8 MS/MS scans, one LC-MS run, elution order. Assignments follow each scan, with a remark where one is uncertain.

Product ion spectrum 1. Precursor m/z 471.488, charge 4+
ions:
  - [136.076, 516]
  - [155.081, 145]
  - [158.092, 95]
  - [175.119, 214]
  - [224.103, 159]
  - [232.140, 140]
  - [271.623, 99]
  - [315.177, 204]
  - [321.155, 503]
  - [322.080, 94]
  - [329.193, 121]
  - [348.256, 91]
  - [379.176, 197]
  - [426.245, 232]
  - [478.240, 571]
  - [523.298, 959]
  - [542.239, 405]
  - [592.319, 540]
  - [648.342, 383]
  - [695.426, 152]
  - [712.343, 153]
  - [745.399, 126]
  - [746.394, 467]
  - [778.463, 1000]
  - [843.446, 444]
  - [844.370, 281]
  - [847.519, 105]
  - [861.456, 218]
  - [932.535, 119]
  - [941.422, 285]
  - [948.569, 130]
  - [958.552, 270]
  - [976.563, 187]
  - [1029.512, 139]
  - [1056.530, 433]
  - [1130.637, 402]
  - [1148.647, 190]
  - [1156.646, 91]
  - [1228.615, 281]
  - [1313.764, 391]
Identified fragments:
175.119 y1 +R
232.140 y2 +G
379.176 y3 +M(ox)
542.239 y4 +Y
271.623 y4 2+
712.343 y6 +GI
695.426 b3 +(tmtpro)-RPH
1228.615 b8
158.092 y1-NH3
315.177 y3-CH4SO
648.342 y6-CH4SO
745.399 y7-CH4SO
778.463 b4-H3PO4
478.240 b5-H2O 2+
976.563 b6-H3PO4
1056.530 b6-H2O
1130.637 b8-H3PO4
155.081 internal-PG
136.076 immonium Y
Possible sequences:
1. (tmtpro)-RPHT(ph)PTPGIYM(ox)GR	0.80
2. (tmtpro)-RPHTPT(ph)PGIYM(ox)GR	0.15
Too few site-determining ions to place the modification firmly.
Precursor neutral mass: 1881.923 Da

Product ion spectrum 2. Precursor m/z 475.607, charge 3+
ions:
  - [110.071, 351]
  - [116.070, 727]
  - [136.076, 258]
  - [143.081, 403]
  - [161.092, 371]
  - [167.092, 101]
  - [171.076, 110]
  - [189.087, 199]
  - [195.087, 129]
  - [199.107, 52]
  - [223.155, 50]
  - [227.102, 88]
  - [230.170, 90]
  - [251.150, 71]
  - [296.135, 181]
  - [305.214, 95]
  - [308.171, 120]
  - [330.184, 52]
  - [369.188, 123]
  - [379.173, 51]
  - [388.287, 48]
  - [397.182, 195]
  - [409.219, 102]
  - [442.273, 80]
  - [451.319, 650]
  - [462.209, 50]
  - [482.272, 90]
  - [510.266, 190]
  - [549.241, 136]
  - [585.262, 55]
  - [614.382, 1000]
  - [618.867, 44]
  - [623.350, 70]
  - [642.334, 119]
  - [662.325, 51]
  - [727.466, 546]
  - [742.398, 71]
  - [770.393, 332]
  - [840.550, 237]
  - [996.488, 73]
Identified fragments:
451.319 y1 +K(tmtpro)
614.382 y2 +Y
727.466 y3 +I
840.550 y4 +L
618.867 y8 2+
189.087 b2 +ST
585.262 b6
171.076 b2-H2O
161.092 a2
167.092 internal-GH-CO
195.087 internal-GH
223.155 internal-HL-CO
251.150 internal-HL
296.135 internal-TGH
308.171 internal-GHL
397.182 internal-TTGH
409.219 internal-TGHL
110.071 immonium H
136.076 immonium Y
305.214 cleaved tag
Possible sequences:
1. STTTGHLIYK(tmtpro)	0.99
Modifications: a TMTpro tag on K10
Precursor neutral mass: 1423.799 Da

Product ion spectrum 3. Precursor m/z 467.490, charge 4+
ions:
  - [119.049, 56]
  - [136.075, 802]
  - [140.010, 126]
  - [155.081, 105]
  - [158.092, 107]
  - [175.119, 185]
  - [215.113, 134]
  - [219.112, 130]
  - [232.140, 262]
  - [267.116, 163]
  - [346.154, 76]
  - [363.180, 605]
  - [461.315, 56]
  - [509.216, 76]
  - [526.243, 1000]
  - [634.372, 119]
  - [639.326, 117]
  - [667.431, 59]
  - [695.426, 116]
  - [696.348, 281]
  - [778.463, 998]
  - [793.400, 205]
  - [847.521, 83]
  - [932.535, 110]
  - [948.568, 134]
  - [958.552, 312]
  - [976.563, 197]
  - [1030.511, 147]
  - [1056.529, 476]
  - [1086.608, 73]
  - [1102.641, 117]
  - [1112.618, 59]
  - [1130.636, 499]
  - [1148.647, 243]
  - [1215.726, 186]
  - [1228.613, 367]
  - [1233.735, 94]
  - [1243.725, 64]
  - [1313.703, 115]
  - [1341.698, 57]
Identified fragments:
175.119 y1 +R
232.140 y2 +G
363.180 y3 +M
526.243 y4 +Y
639.326 y5 +I
696.348 y6 +G
793.400 y7 +P
461.315 b1 +(tmtpro)-R
695.426 b3 +PH
1228.613 b8
1341.698 b9 +I
158.092 y1-NH3
215.113 y2-NH3
346.154 y3-NH3
509.216 y4-NH3
778.463 b4-H3PO4
976.563 b6-H3PO4
1056.529 b6-H2O
1130.636 b8-H3PO4
1243.725 b9-H3PO4
667.431 a3
1313.703 a9
155.081 internal-PG
136.075 immonium Y
Possible sequences:
1. (tmtpro)-RPHT(ph)PTPGIYMGR	0.90
2. (tmtpro)-RPHTPT(ph)PGIYMGR	0.10
Too few site-determining ions to place the modification firmly.
Modifications: a TMTpro tag on the N-terminus and phosphorylation on T4
Precursor neutral mass: 1865.931 Da

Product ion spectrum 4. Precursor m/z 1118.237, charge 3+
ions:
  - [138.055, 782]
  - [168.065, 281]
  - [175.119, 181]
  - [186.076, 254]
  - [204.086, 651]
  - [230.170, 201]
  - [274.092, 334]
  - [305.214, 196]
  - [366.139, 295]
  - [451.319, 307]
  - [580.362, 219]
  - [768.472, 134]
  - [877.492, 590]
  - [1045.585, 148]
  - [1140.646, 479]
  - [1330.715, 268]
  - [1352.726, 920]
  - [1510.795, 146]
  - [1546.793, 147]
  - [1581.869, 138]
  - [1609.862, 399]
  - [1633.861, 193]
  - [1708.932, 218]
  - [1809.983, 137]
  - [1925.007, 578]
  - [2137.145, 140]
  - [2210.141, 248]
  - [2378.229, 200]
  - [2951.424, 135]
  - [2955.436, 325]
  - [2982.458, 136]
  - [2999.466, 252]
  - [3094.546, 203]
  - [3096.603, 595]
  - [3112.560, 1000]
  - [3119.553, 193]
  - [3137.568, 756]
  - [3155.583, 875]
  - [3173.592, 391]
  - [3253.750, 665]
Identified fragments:
451.319 y1 +K(tmtpro)
580.362 y2 +E
877.492 y5 +PAE
1510.795 b9
1609.862 b10 +V
1708.932 b11 +V
1809.983 b12 +T
1925.007 b13 +N(deam)
2210.141 b16 +GLD
1045.585 y7-H3PO4
1330.715 y10-H3PO4
1546.793 y12-H3PO4
2378.229 b18-H3PO4
1581.869 a10
305.214 cleaved tag
Possible sequences:
1. (tmtpro)-GSGQEEEK(tmtpro)GVVTN(deam)GLDVS(ph)PAEEK(tmtpro)	0.90
Modifications: a TMTpro tag on the N-terminus, a TMTpro tag on K8, deamidation on N13, phosphorylation on S18 and a TMTpro tag on K23
Precursor neutral mass: 3351.689 Da

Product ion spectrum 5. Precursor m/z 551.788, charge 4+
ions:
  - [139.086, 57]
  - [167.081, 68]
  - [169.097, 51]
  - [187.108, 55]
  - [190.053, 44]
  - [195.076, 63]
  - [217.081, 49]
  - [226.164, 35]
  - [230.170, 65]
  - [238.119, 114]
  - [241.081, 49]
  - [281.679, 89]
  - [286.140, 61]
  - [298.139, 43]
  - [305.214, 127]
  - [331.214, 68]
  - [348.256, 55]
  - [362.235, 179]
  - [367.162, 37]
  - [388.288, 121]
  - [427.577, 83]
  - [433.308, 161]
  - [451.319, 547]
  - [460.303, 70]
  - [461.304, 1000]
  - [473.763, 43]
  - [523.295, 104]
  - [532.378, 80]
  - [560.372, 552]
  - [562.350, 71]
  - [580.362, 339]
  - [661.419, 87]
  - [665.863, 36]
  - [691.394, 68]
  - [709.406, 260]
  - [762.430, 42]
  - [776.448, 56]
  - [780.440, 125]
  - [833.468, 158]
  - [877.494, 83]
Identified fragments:
451.319 y1 +K(tmtpro)
226.164 y1 2+
580.362 y2 +E
709.406 y3 +E
780.440 y4 +A
877.494 y5 +P
362.235 b1 +(tmtpro)-G
461.304 b2 +V
560.372 b3 +V
661.419 b4 +T
776.448 b5 +N(deam)
833.468 b6 +G
562.350 y2-H2O
281.679 y2-H2O 2+
691.394 y3-H2O
762.430 y4-H2O
473.763 y6-H3PO4 2+
523.295 y7-H3PO4 2+
665.863 y10-H3PO4 2+
433.308 a2
532.378 a3
169.097 internal-PA
217.081 internal-TN(deam)
286.140 internal-N(deam)GL
298.139 internal-PAE
305.214 cleaved tag
Possible sequences:
1. (tmtpro)-GVVTN(deam)GLDVS(ph)PAEEK(tmtpro)	0.90
Modifications: a TMTpro tag on the N-terminus, deamidation on N5, phosphorylation on S10 and a TMTpro tag on K15
Precursor neutral mass: 2203.123 Da

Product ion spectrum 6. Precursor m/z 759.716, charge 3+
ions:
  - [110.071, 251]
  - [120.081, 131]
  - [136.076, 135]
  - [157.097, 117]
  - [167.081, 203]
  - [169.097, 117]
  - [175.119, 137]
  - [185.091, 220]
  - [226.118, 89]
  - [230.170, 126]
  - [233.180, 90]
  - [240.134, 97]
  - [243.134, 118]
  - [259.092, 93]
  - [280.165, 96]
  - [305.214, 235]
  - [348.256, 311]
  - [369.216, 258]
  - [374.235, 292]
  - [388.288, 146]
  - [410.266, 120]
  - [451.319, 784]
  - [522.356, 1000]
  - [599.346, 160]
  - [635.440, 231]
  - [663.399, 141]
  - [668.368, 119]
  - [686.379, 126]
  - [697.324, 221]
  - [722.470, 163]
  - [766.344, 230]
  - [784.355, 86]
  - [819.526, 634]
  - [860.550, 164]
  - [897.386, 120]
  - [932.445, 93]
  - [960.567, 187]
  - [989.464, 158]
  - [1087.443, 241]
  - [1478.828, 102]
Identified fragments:
451.319 y1 +K(tmtpro)
522.356 y2 +A
635.440 y3 +I
722.470 y4 +S
819.526 y5 +P
410.266 y5 2+
697.324 b4
784.355 b5 +S
1087.443 b8 +MN(deam)G
599.346 b4-H3PO4
686.379 b5-H3PO4
766.344 b5-H2O
897.386 b6-H2O
932.445 b7-H3PO4
989.464 b8-H3PO4
157.097 internal-PS-CO
167.081 internal-PS-H2O
185.091 internal-PS
226.118 internal-PGA
243.134 internal-LE
259.092 internal-EE
305.214 cleaved tag
Possible sequences:
1. (tmtpro)-S(ph)PGASMN(deam)GLEEPSIAK(tmtpro)	0.90
Modifications: a TMTpro tag on the N-terminus, phosphorylation on S1, deamidation on N7 and a TMTpro tag on K16
Precursor neutral mass: 2276.126 Da

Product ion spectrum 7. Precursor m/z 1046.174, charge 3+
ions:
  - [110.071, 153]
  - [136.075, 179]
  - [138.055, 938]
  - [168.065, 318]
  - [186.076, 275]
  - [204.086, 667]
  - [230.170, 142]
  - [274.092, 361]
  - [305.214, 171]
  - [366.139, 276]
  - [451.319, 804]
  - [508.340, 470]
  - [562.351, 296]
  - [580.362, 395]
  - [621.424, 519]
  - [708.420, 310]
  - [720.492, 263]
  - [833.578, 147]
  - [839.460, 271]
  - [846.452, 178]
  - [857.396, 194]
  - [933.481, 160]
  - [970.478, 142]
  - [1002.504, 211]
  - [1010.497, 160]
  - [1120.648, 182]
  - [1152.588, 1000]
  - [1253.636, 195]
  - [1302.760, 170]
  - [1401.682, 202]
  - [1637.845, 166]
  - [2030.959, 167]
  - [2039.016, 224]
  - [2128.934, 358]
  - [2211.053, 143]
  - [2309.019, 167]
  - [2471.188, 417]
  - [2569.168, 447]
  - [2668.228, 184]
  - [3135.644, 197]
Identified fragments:
451.319 y1 +K(tmtpro)
1010.497 y6
562.351 b3 +(tmtpro)-GSL
2668.228 b23-H2O
305.214 cleaved tag
Possible sequences:
1. (tmtpro)-GSLPPAALES(ph)SDSTNTTIEDEDAK(tmtpro)	0.15
2. (tmtpro)-GSLPPAALESS(ph)DSTNTTIEDEDAK(tmtpro)	0.05
3. (tmtpro)-GSLPPAALESSDS(ph)TNTTIEDEDAK(tmtpro)	0.05
4. (tmtpro)-GSLPPAALESSDSTNTT(ph)IEDEDAK(tmtpro)	0.05
Too few site-determining ions to place the modification firmly.
Precursor neutral mass: 3135.500 Da

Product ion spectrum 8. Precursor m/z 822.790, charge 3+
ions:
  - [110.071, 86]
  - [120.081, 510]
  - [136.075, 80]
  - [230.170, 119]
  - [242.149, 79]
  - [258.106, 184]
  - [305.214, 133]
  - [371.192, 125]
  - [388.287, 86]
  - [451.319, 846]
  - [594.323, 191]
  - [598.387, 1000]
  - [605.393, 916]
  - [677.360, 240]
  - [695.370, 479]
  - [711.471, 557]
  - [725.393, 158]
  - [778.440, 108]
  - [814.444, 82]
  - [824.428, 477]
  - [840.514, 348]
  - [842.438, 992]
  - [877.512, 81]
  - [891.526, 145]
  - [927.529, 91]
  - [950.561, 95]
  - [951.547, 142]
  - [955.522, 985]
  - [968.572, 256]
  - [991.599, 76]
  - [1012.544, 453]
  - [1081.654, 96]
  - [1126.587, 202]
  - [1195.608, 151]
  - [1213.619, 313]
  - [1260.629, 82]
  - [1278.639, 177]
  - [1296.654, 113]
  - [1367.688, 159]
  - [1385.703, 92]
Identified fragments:
451.319 y1 +K(tmtpro)
598.387 y2 +F
711.471 y3 +L
840.514 y4 +E
968.572 y5 +Q
1081.654 y6 +I
594.323 b3 +(tmtpro)-MSA
695.370 b4 +T
842.438 b5 +F
955.522 b6 +I
1012.544 b7 +G
1126.587 b8 +N
1213.619 b9 +S
1385.703 b11 +TA
950.561 y5-H2O
951.547 y5-NH3
677.360 b4-H2O
824.428 b5-H2O
1195.608 b9-H2O
1296.654 b10-H2O
1367.688 b11-H2O
814.444 a5
927.529 a6
242.149 internal-IQ
258.106 internal-QE
371.192 internal-IQE
120.081 immonium F
305.214 cleaved tag
Possible sequences:
1. (tmtpro)-MSATFIGNSTAIQELFK(tmtpro)	0.50
2. (tmtpro)-MASTFIGNSTAIQELFK(tmtpro)	0.35
Another sequence also explains some of the peaks.
Precursor neutral mass: 2465.348 Da

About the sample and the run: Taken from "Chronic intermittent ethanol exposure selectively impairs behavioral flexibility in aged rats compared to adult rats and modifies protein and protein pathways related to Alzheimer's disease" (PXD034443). The sample under study is from Rattus norvegicus. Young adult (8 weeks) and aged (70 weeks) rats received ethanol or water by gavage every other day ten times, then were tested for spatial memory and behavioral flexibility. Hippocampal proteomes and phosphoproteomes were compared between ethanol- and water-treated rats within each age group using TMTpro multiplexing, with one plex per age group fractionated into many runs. Sample details: material: hippocampus; time: aged (70 weeks old at start); extract: phosphopeptide enrichment; tmt mix: ethanol gavage and water gavage rats; fraction: 4. Protease for the digest: trypsin. Note that the instrument was Q Exactive HF.